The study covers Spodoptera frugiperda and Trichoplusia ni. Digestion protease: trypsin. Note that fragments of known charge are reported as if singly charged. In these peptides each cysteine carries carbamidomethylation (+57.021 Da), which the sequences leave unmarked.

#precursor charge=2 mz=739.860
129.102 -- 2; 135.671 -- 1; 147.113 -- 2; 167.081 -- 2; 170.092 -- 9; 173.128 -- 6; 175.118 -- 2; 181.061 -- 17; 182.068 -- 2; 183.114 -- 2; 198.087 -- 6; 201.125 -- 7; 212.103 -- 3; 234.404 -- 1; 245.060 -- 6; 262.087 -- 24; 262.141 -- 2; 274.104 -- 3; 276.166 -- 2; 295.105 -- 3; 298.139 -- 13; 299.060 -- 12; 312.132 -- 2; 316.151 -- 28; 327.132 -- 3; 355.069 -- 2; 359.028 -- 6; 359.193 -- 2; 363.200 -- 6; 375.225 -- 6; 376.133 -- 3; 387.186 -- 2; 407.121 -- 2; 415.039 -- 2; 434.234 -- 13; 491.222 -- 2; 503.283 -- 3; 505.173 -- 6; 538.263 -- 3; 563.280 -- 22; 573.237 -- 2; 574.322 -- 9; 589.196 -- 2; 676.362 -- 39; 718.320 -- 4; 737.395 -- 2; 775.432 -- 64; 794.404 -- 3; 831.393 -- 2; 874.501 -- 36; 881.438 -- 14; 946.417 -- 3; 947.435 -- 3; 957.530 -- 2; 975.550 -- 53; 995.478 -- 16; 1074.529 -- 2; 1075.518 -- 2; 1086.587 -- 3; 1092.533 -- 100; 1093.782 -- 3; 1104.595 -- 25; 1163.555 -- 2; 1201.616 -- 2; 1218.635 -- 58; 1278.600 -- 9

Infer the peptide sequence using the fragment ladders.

Neutral mass 1477.705 Da (precursor m/z 739.860, 2+).

Reading from the C-terminal end, the y series starts at water plus a proton (19.018):
y1 147.113: +128.095 = K
y2 262.141: +115.028 = D
y3 375.225: +113.084 = L/I
y4 503.283: +128.058 = Q
y5 574.322: +71.039 = A
y6 737.395: +163.073 = Y
y7 794.404: +57.009 = G
y8 881.438: +87.034 = S
y9 995.478: +114.040 = N
y10 1092.533: +97.055 = P
y11 1163.555: +71.022 = A
y12 1278.600: +115.045 = D
Intact peptide (MH+) less the final y ion: 200.11 = maybe L/I + S, or T + V; order not shown

The b series is read from the N-terminus and starts from a proton (1.007):
b2 201.125: +200.118 = maybe L/I + S, or T + V; order not shown
b3 316.151: +115.026 = D
b4 387.186: +71.035 = A

Partial sequence: <200.118>DAPNSGYAQLDK. Each L may be isoleucine.

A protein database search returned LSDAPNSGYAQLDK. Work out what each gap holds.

LS accounts for the 200.118 gap (calc. 200.116).
Whole peptide: calculated 1477.705 Da, measured 1477.705.

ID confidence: secure, 99%
Interpreted peaks: y(1) 147.113; y(2) 262.141; y(3) 375.225; y(4) 503.283; y(5) 574.322; y(6) 737.395; y(7) 794.404; y(8) 881.438; y(9) 995.478; y(10) 1092.533; y(11) 1163.555; y(12) 1278.600; b(2) 201.125; b(3) 316.151; b(4) 387.186; y(1)-H2O 129.102; y(10)-H2O 1074.529; y(10)-NH3 1075.518; y(10)-NH3++ 538.263; b(2)-H2O 183.114; b(3)-H2O 298.139; a(2) 173.128; a(4) 359.193; int. SDA 274.104